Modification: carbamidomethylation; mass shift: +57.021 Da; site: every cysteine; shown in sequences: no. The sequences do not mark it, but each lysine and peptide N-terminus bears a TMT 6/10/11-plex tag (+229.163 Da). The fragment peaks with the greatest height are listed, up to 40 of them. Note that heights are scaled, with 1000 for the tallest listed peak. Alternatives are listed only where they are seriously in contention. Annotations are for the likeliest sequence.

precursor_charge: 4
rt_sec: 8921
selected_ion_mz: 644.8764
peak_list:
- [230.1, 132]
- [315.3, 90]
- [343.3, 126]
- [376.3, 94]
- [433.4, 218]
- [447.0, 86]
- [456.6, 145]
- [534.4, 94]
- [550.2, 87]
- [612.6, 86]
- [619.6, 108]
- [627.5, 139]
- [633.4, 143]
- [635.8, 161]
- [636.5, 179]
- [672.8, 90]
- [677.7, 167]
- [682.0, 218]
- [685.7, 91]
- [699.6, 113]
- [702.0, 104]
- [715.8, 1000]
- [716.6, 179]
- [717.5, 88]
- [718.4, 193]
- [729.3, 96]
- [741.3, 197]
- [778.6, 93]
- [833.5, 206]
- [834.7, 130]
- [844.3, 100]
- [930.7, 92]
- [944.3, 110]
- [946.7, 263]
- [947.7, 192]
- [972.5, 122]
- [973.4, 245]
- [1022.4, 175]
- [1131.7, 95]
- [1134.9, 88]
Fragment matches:
y1 +K	376.3
y2 +G	433.4
y3 +T	534.4
y4 +V	633.4
b11++	702.0
b15++	944.3
b16++ +G	972.5
b17++ +V	1022.4
Possible sequences:
1. FSSVQLLGDLLFHISGVTGK (confidence 90%)
Formula: C114[13C]8H196N26[15N]2O32; Calculated monoisotopic mass: 2575.4780 Da; Bond coverage: 6 of 19; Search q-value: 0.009; Species: Homo sapiens; Precursor neutral mass: 2575.476 Da

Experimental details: The biological material was derived from Homo sapiens. Peptides were generated by digestion with trypsin. Precursors were fragmented using CID; instrument: Orbitrap Fusion. MS2 resolution: low (0.5 m/z tolerance).